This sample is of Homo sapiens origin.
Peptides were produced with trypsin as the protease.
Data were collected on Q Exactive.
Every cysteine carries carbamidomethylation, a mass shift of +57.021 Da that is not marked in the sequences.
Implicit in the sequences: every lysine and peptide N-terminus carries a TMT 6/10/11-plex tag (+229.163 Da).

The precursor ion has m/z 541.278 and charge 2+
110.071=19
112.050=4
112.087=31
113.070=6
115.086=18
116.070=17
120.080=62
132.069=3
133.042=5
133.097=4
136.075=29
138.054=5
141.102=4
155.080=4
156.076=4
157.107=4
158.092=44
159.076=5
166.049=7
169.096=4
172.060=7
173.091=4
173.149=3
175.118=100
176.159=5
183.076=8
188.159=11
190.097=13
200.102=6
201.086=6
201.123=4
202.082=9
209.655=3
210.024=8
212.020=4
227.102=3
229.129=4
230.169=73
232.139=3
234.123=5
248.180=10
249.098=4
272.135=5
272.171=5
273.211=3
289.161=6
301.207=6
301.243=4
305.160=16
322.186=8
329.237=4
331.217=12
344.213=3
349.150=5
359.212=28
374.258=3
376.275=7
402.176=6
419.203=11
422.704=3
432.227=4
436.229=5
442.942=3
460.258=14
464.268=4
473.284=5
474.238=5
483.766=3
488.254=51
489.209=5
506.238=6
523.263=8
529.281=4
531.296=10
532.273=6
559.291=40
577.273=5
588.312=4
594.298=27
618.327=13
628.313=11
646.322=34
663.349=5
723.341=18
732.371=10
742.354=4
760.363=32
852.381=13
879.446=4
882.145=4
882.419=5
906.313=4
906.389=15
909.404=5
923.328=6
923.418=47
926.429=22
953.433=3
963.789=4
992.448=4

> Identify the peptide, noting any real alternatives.
EEASNFR
Probability: 99%

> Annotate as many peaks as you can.
| m/z | ion |
|---|---|
| 112.087 | R-17 immonium |
| 120.080 | F immonium |
| 157.107 | y1-18 |
| 158.092 | y1-17 |
| 159.076 | AS internal |
| 173.091 | EA-28 internal |
| 175.118 | y1 |
| 183.076 | EA-18 internal |
| 201.086 | EA internal |
| 202.082 | SN internal |
| 230.169 | cleaved tag |
| 305.160 | y2-17 |
| 322.186 | y2 |
| 331.217 | a1 |
| 349.150 | SNF internal |
| 359.212 | b1 |
| 419.203 | y3-17 |
| 436.229 | y3 |
| 460.258 | a2 |
| 488.254 | b2 |
| 506.238 | y4-17 |
| 523.263 | y4 |
| 531.296 | a3 |
| 532.273 | precursor-18(2+) |
| 559.291 | b3 |
| 577.273 | y5-17 |
| 594.298 | y5 |
| 618.327 | a4 |
| 628.313 | b4-18 |
| 646.322 | b4 |
| 723.341 | y6 |
| 732.371 | a5 |
| 742.354 | b5-18 |
| 760.363 | b5 |

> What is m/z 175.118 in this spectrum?
m/z 175.118 is assigned as y1, that is, the last residue (R), charge 1+.

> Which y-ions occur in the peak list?
y1, y2, y3, y4, y5 and y6.

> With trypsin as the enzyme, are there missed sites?
Zero.

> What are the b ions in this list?
b1, b2, b3, b4 and b5.